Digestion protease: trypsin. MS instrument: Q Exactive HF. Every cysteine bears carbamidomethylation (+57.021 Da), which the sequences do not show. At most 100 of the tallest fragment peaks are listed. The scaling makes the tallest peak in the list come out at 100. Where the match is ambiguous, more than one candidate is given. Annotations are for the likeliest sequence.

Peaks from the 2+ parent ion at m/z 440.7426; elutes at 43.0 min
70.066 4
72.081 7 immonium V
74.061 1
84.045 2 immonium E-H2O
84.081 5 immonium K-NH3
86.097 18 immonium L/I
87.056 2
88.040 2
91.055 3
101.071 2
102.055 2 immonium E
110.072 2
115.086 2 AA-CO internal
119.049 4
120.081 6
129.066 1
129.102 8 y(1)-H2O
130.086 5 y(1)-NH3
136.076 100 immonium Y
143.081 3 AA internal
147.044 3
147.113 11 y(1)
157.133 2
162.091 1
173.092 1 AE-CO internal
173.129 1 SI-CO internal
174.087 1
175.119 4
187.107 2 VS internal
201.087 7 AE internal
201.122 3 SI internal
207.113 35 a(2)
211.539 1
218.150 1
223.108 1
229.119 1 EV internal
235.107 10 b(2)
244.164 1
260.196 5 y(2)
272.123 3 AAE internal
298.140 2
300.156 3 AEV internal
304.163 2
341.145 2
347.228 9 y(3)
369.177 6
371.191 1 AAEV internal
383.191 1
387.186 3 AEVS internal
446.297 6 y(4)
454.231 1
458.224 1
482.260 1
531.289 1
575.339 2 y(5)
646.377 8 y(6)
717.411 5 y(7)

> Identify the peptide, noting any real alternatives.
1. YAAEVSIK, probability 99%

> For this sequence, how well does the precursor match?
Calculated m/z: 440.7424; error: +0.5 ppm.

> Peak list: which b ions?
b2.

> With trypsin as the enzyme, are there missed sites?
No.